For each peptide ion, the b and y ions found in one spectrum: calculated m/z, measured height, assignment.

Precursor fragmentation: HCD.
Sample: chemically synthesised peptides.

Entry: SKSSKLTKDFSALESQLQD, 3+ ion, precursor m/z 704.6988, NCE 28
[134.045, 700] (y1), [216.134, 800] (b2), [262.103, 3501] (y2), [303.166, 200] (b3), [375.187, 800] (y3), [430.764, 100] (b8²⁺), [488.277, 100] (b9²⁺), [518.293, 300] (b5)
[561.811, 200] (b10²⁺), [590.278, 200] (y5), [605.327, 200] (b11²⁺), [631.377, 400] (b6), [640.846, 700] (b12²⁺), [697.388, 1899] (b13²⁺), [732.425, 300] (b7), [761.909, 3601] (b14²⁺)
[805.425, 2300] (b15²⁺), [869.455, 10000] (b16²⁺), [925.997, 5898] (b17²⁺), [948.981, 300] (y17²⁺), [975.547, 100] (b9), [990.026, 400] (b18²⁺), [1122.615, 100] (b10), [1280.684, 100] (b12)
[1522.811, 200] (b14)

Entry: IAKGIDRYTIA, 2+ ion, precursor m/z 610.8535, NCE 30
[185.128, 1600] (b2), [203.139, 800] (y2), [313.223, 600] (b3), [370.245, 900] (b4), [483.329, 400] (b5), [509.788, 3101] (b9²⁺), [518.793, 10000] (y9²⁺), [554.311, 3701] (y10²⁺)
[566.330, 3501] (b10²⁺), [598.356, 500] (b6), [623.351, 900] (y5), [738.378, 1700] (y6), [754.457, 300] (b7), [851.462, 1300] (y7), [908.484, 7998] (y8), [1018.568, 1000] (b9)
[1036.579, 2200] (y9), [1107.616, 400] (y10)

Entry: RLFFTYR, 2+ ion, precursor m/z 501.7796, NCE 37
[175.119, 10000] (y1), [270.192, 700] (b2), [333.192, 200] (b5²⁺), [338.182, 1200] (y2), [417.261, 2300] (b3), [439.230, 1000] (y3), [564.329, 3401] (b4), [586.298, 2500] (y4)
[665.377, 4800] (b5), [733.367, 7002] (y5), [828.440, 1801] (b6), [846.451, 6099] (y6)

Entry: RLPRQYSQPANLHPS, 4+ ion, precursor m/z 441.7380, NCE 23
[203.103, 300] (y2), [301.172, 100] (b7³⁺), [340.162, 300] (y3), [343.858, 200] (b8³⁺), [368.193, 1400] (y7²⁺), [407.738, 400] (b6²⁺), [432.222, 100] (y8²⁺), [451.254, 1700] (b7²⁺)
[453.246, 400] (y4), [515.283, 10000] (b8²⁺), [567.289, 2600] (y5), [599.328, 300] (b10²⁺), [638.326, 400] (y6), [735.378, 800] (y7)

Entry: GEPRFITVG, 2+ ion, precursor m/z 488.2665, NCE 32
[175.108, 4226] (y2), [187.071, 2783] (b2), [276.155, 515] (y3), [401.216, 825] (b7²⁺), [440.225, 928] (b4), [692.409, 206] (y6), [700.378, 3401] (b6), [789.462, 6802] (y7)
[801.425, 10000] (b7)

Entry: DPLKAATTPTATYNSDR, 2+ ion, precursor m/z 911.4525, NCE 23
[326.171, 714] (b3), [454.266, 714] (b4), [525.303, 1428] (b5), [596.340, 1428] (b6), [748.871, 2142] (y14²⁺), [798.436, 1428] (b8), [805.413, 714] (y15²⁺), [853.939, 10000] (y16²⁺)
[1024.469, 3572] (y9), [1125.517, 1428] (y10), [1226.565, 2142] (y11), [1297.602, 2142] (y12), [1368.639, 2856] (y13)

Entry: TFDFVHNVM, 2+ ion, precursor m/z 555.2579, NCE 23
[150.058, 2000] (y1), [249.127, 3999] (y2), [364.150, 1400] (b3), [431.200, 700] (y7²⁺), [480.732, 1400] (b8²⁺), [500.229, 1100] (y4), [504.734, 400] (y8²⁺), [511.219, 300] (b4)
[599.297, 900] (y5), [610.287, 200] (b5), [746.365, 1400] (y6), [747.346, 600] (b6), [861.389, 10000] (b7), [960.457, 2000] (b8), [1008.461, 500] (y8)

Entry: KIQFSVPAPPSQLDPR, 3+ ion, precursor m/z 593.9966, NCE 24
[272.172, 10000] (y2), [400.737, 1100] (b7²⁺), [436.255, 400] (b8²⁺), [455.243, 8599] (y8²⁺), [484.782, 1000] (b9²⁺), [500.283, 200] (y4), [539.288, 900] (y10²⁺), [604.345, 300] (b5)
[628.341, 200] (y5), [703.414, 4399] (b6), [715.373, 500] (y6), [812.426, 4399] (y7), [871.504, 9600] (b8), [909.479, 2300] (y8), [980.516, 300] (y9), [1077.569, 200] (y10)